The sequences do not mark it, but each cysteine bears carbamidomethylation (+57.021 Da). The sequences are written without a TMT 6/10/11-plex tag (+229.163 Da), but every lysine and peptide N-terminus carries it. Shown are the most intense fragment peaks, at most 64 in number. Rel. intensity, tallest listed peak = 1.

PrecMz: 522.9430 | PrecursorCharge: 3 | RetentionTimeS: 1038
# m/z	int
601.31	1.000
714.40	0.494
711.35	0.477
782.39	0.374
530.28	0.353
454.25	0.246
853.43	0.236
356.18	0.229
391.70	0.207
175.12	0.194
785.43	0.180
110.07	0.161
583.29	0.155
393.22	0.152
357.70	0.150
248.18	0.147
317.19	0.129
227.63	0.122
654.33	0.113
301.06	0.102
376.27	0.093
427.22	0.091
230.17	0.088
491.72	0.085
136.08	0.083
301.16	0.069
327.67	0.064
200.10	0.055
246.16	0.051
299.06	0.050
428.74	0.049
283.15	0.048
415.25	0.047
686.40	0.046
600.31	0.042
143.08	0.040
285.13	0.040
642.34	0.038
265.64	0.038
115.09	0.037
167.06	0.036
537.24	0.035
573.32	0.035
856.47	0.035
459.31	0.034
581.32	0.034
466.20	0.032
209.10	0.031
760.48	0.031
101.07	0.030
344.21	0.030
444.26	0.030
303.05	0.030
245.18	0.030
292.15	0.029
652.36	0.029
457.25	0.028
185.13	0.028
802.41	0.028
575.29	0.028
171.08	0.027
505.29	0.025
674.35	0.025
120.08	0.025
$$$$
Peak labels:
y1 +R	175.12
y2 +A	246.16
y3 +A	317.19
y4 +H	454.25
y4 2+	227.63
y5 +E	583.29
y5 2+	292.15
y6 +A	654.33
y6 2+	327.67
y7 +G	711.35
y7 2+	356.18
y8 +A	782.39
y8 2+	391.70
y9 +A	853.43
y9 2+	427.22
b1 +N	344.21
b2 +A	415.25
b3 +D	530.28
b4 +A	601.31
b5 +L	714.40
b6 +A	785.43
b7 +A	856.47
y5-H2O 2+	283.15
a4	573.32
a5	686.40
int AA-CO	115.09
int AA	143.08
int AL	185.13
int AAG	200.10
int HA	209.10
Imm-H	110.07
cleaved tag	230.17
ID: NADALAAGAEHAAR
Est. probability: 0.99
Formula: C62[13C]4H108N21[15N]O22 | Calculated mass: 1565.8113 Da | Precursor error: -2.6 ppm | Intensity explained: 76% | Bond coverage: 13 of 13 | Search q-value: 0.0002 | Protein: 2-oxoacid:ferredoxin oxidoreductase subunit gamma (DQK91_04195, A0A6P1ZJW5) | Precursor neutral mass: 1565.807 Da

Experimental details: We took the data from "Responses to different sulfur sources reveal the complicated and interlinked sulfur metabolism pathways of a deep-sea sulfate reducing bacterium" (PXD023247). Sample origin: Oceanidesulfovibrio marinus. Sample conditions: run type: fraction series; strain: CS1; material: cells. The digest was prepared with trypsin. MS instrument: Q Exactive Plus | fragmentation: HCD.